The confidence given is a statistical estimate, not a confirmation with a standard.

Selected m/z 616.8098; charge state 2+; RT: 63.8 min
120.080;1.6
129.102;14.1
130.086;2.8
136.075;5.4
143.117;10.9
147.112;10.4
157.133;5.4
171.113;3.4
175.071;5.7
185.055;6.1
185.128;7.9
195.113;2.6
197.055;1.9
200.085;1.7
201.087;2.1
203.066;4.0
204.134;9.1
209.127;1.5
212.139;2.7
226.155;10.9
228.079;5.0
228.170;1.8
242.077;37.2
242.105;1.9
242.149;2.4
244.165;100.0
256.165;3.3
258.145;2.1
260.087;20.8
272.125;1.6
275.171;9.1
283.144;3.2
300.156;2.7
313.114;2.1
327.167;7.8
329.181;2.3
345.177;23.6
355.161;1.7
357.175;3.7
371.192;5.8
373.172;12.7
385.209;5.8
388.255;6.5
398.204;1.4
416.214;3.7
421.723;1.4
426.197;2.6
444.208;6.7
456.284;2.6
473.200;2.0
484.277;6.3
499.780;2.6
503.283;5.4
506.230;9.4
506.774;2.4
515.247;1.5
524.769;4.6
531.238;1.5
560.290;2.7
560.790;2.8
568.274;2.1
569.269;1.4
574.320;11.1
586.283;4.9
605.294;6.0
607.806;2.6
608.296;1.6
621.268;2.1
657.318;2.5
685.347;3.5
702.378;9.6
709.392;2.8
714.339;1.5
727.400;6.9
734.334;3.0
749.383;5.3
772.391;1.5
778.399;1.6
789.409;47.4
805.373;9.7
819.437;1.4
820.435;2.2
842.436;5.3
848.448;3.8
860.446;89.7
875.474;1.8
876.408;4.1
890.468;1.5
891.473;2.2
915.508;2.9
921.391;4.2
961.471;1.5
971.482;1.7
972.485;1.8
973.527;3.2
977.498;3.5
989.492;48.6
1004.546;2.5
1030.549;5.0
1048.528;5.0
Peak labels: {"147.112": "y1", "204.134": "y2", "275.171": "y3", "388.255": "y4", "503.283": "y5", "574.320": "y6", "702.378": "y7", "789.409": "y8", "860.446": "y9", "973.527": "y10", "1030.549": "y11", "203.066": "b2", "260.087": "b3", "373.172": "b4", "444.208": "b5", "531.238": "b6", "129.102": "y1-H2O", "130.086": "y1-NH3", "258.145": "y3-NH3", "685.347": "y7-NH3", "842.436": "y9-H2O", "421.723": "y9-H2O²⁺", "506.774": "y11-H2O²⁺", "185.055": "b2-H2O", "242.077": "b3-H2O", "355.161": "b4-H2O", "426.197": "b5-H2O", "175.071": "a2", "345.177": "a4", "416.214": "a5", "607.806": "precursor-H2O²⁺", "608.296": "precursor-NH3²⁺", "143.117": "internal GI-CO", "171.113": "internal GI", "242.149": "internal GIA", "300.156": "internal ADL", "329.181": "internal SGIA", "357.175": "internal DLAG", "371.192": "internal ADLA"}
ID: DSGIASQADLAGK
Reliability: secure
Elemental formula: C50H85N15O21
Precursor error: +0.5 ppm
Backbone bonds with an ion: 11 of 12
Observed mass: 1231.605 Da
Stretches of unproven order: D1-S2
Looks chimeric with: LAAEVKDFDPK, 2+, precursor 616.83. Ions: b2 185.128, y2 244.165, b3 256.165, b4 385.209, b5 484.277, b7 727.400, y6 749.383, y7 848.448, y8 977.498, b9 989.492, y9 1048.528

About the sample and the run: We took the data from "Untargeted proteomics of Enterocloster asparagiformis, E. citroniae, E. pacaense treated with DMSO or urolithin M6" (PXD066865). The sample: material: cell lysate; treatment: vehicle (DMSO); time: 4 h. Enzyme used for proteolysis: trypsin. Source instrument: Orbitrap Fusion.